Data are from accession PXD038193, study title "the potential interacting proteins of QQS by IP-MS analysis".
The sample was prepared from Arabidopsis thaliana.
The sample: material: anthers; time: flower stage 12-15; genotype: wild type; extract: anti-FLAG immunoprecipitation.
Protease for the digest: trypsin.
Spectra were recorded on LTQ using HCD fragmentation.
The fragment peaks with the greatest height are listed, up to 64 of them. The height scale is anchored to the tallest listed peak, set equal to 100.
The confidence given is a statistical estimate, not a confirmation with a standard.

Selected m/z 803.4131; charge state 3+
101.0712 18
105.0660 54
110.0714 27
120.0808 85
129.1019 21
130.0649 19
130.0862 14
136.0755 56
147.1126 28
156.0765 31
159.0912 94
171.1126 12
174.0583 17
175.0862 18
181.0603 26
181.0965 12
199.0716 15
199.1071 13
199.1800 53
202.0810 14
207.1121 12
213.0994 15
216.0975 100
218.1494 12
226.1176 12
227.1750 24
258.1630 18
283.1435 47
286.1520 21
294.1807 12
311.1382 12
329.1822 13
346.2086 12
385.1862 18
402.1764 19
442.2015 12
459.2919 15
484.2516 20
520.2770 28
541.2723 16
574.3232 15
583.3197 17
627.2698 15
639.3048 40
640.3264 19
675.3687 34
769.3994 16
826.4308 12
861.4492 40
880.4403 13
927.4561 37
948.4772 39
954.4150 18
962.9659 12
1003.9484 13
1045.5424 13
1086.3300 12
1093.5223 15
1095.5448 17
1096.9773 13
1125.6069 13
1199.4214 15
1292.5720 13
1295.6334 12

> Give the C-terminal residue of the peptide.
The residue is lysine (K).

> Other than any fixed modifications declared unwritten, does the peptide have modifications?
No reportable modification.

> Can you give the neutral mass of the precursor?
The value is 2407.217 Da, the product of (m/z − 1.00728) and 3.

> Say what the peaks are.
y1 147.1126, y2 218.1494, y3 346.2086, y4 459.2919, y5 574.3232, y6 675.3687, y7 861.4492, y8 948.4772, y9 1095.5448, b2 227.1750, y1-H2O 129.1019, y1-NH3 130.0862, y3-NH3 329.1822, a2 199.1800, immonium Q 101.0712, immonium F 120.0808, immonium W 159.0912

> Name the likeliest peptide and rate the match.
LLTNRPEVSDTSFSWTDLQAK
Conf.: fairly high